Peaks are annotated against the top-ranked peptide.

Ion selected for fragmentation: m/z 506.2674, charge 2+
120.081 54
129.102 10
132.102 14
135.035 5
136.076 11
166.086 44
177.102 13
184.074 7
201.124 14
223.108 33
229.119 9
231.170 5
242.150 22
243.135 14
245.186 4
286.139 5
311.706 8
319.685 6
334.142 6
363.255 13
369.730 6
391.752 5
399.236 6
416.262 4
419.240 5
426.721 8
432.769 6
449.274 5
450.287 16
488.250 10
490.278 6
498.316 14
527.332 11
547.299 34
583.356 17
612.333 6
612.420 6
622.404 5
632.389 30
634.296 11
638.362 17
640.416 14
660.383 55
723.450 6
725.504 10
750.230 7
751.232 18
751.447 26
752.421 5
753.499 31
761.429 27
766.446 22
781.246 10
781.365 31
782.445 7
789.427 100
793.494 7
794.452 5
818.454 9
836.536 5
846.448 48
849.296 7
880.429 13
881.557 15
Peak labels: 120.081 (immonium F); 136.076 (immonium Y); 166.086 (y1); 223.108 (y2); 242.150 (internal-AGI); 334.142 (y3-H2O); 419.240 (b3); 490.278 (b4); 547.299 (b5); 632.389 (a6); 660.383 (b6); 761.429 (a7); 789.427 (b7); 818.454 (a8); 846.448 (b8)
Proposed sequence: RYVAGIEGF - 99%
Modified residues: none; Precursor error: +1.7 ppm; Bond coverage: 6 of 8; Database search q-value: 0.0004; Neutral mass: 1010.520 Da; Residues the ladder does not order: R1-V3

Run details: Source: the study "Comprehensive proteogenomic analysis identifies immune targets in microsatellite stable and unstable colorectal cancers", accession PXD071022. The sample originates from Homo sapiens. These peptides were analyzed without prior protease digestion. Mass spectrometer used: Orbitrap Ascend.